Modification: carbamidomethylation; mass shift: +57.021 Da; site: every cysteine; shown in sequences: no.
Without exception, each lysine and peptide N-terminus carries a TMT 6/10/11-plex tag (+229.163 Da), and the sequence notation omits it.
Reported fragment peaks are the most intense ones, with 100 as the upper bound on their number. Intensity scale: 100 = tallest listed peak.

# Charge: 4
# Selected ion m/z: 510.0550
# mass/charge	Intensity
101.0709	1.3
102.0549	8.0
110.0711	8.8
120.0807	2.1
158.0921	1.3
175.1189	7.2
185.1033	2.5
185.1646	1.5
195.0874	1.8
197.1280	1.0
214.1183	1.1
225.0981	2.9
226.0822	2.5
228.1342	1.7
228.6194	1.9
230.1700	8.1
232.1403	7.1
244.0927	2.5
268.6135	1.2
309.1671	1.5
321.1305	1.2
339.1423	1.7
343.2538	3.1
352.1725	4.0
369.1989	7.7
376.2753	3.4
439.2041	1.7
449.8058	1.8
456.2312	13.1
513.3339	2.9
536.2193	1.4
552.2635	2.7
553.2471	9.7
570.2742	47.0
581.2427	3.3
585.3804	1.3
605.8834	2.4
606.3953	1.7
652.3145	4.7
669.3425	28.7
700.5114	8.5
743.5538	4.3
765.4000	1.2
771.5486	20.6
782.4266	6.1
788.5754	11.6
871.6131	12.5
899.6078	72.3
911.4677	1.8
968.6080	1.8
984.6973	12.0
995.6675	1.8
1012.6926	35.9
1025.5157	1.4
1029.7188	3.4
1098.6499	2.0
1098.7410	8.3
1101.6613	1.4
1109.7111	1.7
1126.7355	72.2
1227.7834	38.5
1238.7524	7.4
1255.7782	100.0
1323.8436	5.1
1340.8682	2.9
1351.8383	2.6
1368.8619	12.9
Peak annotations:
1255.7782 → b7
899.6078 → b4
1126.7355 → b6
570.2742 → y5
1227.7834 → a7
1012.6926 → b5
669.3425 → y6
771.5486 → b3
456.2312 → y4
1368.8619 → b8
871.6131 → a4
984.6973 → a5
553.2471 → y5-NH3
110.0711 → Imm-H
700.5114 → b2
1098.7410 → a6
230.1700 → intact tag
102.0549 → Imm-E
369.1989 → y3
1238.7524 → b7-NH3
175.1189 → y1
232.1403 → y2
782.4266 → y7
652.3145 → y6-NH3
743.5538 → a3
352.1725 → y3-NH3
343.2538 → b1
225.0981 → SH internal
1340.8682 → a8
552.2635 → y5-H2O
1351.8383 → b8-NH3
226.0822 → NE-H2O internal
244.0927 → NE internal
185.1033 → y3 2+
228.6194 → y4 2+
911.4677 → y8
195.0874 → HG internal
995.6675 → b5-NH3
439.2041 → y4-NH3
339.1423 → NSH internal
1109.7111 → b6-NH3
228.1342 → LN internal
1025.5157 → y9
158.0921 → y1-NH3
101.0709 → Imm-Q
765.4000 → y7-NH3
321.1305 → NSH-H2O internal
214.1183 → VN internal
First choice: LKAQLNELVNSHGR (confidence 0.99)
Modifications: only the fixed ones
Formula: C83[13C]8H155N25[15N]2O25
Calculated mass: 2036.1897 Da
Error: +0.6 ppm
Bonds covered: 13 of 13
Species: Homo sapiens
Measured neutral mass: 2036.191 Da
Order not fixed by the main ion series: none

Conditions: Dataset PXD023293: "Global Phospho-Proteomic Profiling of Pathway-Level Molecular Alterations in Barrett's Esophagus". Species sampled: Homo sapiens. Recorded for this sample: material: esophageal biopsy; multiplexed: Barrett's esophagus, paired adjacent normal and non-Barrett's control biopsies. Enzyme used for proteolysis: trypsin. Instrument | Q Exactive HF-X. Charge deconvolution was applied to those fragments whose charge was readable.